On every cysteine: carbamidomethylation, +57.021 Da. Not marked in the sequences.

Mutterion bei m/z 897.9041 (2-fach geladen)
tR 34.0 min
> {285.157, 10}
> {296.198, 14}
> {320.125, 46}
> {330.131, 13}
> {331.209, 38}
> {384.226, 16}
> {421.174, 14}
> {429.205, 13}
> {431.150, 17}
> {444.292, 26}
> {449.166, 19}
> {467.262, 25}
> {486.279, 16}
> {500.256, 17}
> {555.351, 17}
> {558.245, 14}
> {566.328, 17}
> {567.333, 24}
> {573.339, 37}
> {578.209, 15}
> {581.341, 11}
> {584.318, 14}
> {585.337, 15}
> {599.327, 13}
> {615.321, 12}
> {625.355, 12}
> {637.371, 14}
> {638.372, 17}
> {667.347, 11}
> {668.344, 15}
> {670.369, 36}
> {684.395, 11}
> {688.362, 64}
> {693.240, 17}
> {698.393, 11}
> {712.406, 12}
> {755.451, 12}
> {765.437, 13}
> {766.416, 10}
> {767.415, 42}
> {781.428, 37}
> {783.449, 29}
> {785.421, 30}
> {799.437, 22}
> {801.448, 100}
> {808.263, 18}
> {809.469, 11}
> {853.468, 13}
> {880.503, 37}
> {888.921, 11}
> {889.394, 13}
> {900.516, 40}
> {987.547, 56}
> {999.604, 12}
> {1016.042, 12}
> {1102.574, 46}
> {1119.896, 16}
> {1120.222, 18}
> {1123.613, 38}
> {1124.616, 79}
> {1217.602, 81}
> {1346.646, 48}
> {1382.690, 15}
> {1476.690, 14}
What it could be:
#1 FGDEEDDSVLDELVGR, probability 99%
Molecular formula: C75H115N19O32 | Matched intensity: 43% | Bond coverage: 11 of 15 | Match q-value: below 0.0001 | Protein match: Aminopeptidase (MXAN_6822, Q1CXD4) | Location: 579-594 | Measured neutral mass: 1793.794 Da
Assignments: 320.125 b3, 331.209 y3, 421.174 a4, 444.292 y4, 449.166 b4, 573.339 y5, 578.209 b5, 688.362 y6, 693.240 b6, 801.448 y7, 808.263 b7, 889.394 precursor-NH3++, 900.516 y8, 987.547 y9, 1102.574 y10, 1217.602 y11, 1346.646 y12

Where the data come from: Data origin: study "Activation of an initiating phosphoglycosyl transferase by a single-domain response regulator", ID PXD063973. Organism: Myxococcus xanthus DK 1622. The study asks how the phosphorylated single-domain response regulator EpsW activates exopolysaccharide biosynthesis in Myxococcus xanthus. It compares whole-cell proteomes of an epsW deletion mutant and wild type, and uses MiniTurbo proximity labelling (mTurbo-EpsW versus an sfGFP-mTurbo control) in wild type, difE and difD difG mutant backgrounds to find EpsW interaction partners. Cells grown exponentially in 1% CTT broth; whole-cell SLS lysis, trypsin digest and DIA, or biotin labelling, streptavidin pull-down and on-bead digest with DDA; nanoLC C18, Orbitrap Exploris 480, HCD. enzyme=trypsin. Fragmentation: HCD; instrument: Orbitrap Exploris 480.